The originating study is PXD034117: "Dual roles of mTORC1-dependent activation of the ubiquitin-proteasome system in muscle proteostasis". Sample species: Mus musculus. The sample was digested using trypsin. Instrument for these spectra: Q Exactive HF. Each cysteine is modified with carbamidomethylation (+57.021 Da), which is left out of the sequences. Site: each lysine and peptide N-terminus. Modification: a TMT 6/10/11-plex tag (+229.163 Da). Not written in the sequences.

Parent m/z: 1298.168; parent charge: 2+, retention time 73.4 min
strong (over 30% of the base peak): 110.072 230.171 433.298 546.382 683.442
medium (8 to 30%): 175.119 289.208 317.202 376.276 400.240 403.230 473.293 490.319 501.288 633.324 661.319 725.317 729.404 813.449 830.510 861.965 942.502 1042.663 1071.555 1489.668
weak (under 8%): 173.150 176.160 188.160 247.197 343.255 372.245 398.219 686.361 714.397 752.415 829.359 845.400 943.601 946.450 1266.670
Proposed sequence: SM(ox)TCPSTGLEEDVLFHIGK
Probability: 99%
PTMs: oxidation on M2
Intensity explained: 67%
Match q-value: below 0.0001
Source protein: 2-oxoglutarate dehydrogenase complex component E1 (Ogdh, Q60597)
Residues: 601-619
Taxon: Mus musculus
Order not shown by the fragments: M2-C4, P5-D12
Annotation:
m/z 376.28: y(1)
m/z 433.30: y(2)
m/z 546.38: y(3)
m/z 683.44: y(4)
m/z 830.51: y(5)
m/z 943.60: y(6)
m/z 1042.66: y(7)
m/z 317.20: b(1)
m/z 725.32: b(4)
m/z 400.24: b(2)-CH4SO
m/z 501.29: b(3)-CH4SO
m/z 661.32: b(4)-CH4SO
m/z 845.40: b(6)-CH4SO
m/z 946.45: b(7)-CH4SO
m/z 1489.67: b(12)-CH4SO
m/z 289.21: a(1)
m/z 398.22: int. LFH
m/z 110.07: immonium H
m/z 230.17: whole tag